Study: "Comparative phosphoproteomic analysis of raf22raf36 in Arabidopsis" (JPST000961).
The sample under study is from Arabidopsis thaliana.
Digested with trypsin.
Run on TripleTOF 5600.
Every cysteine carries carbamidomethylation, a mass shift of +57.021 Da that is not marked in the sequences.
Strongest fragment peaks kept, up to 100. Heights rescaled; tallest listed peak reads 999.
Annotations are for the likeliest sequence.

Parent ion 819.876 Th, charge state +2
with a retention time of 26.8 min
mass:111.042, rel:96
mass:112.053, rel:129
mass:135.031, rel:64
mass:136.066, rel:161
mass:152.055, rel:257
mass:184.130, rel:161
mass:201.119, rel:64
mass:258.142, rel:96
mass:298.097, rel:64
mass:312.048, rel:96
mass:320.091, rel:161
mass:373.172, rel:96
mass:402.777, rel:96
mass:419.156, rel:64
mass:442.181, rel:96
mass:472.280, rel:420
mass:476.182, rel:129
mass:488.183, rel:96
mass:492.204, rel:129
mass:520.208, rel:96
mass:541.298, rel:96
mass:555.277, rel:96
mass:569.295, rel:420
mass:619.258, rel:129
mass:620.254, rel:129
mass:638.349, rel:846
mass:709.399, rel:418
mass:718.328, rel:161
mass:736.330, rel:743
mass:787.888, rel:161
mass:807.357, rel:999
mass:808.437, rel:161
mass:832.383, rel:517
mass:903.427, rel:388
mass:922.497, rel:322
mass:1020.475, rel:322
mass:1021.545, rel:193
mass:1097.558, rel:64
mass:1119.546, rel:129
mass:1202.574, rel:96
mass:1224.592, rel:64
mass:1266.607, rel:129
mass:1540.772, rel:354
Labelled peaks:
mz,ion
258.142,b3
320.091,internal-GDM(ox)
373.172,b4
472.280,y4
476.182,internal-DM(ox)VN
520.208,b5
541.298,y5-H3PO4
555.277,b6-CH4SO
638.349,y6-H3PO4
718.328,y6-H2O
736.330,y6
807.357,y7
832.383,b8
903.427,b9
922.497,y9-H3PO4
1020.475,y9
1119.546,y10
Possible peptides:
1) LSGDM(ox)VNVAPS(ph)PVEK (99%)
Mods: oxidation on M5 and phosphorylation on S11; Theoretical neutral mass: 1637.7372 Da; Matched intensity: 59%; Order not fixed by the main ion series: L1-G3, N7-V8, P10-S11, P12-K15